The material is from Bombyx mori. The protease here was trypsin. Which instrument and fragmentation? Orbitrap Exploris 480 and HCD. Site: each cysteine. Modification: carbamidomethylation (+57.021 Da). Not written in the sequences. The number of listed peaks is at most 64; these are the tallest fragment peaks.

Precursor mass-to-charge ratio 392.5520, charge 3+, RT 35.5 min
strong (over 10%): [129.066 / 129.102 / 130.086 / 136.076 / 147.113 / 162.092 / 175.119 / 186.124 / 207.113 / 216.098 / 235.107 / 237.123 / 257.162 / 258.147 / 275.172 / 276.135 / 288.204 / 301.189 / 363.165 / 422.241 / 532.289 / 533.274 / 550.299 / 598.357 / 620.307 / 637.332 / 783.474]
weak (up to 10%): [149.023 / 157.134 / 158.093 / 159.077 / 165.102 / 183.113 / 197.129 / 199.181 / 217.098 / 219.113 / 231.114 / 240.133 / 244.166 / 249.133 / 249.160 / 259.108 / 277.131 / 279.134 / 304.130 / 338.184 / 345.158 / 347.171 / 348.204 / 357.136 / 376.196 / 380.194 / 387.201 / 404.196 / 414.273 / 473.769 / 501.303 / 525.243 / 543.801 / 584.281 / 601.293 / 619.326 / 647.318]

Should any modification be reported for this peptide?
Negative.

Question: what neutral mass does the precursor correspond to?
From (m/z − 1.00728) × 3 we get 1174.634 Da.

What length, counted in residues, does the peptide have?
12 residues.

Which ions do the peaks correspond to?
y1 at 147.113; y2 at 244.166; y3 at 301.189; y4 at 414.273; y5 at 501.303; y6 at 598.357; y8 at 783.474; y9^2 at 473.769; b2 at 129.066; y1-18 at 129.102; y1-17 at 130.086; y11-18^2 at 543.801; int. SIG-18 at 240.133; int. SIG at 258.147; imm(Y) at 136.076

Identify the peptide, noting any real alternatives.
AGTYGKPSIGPK [confident, 99%]

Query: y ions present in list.
y1, y2, y3, y4, y5, y6, y8 and y9.

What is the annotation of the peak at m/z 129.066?
m/z 129.066 is b2: the first 2 residues (AG), charge 1+.

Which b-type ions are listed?
b2.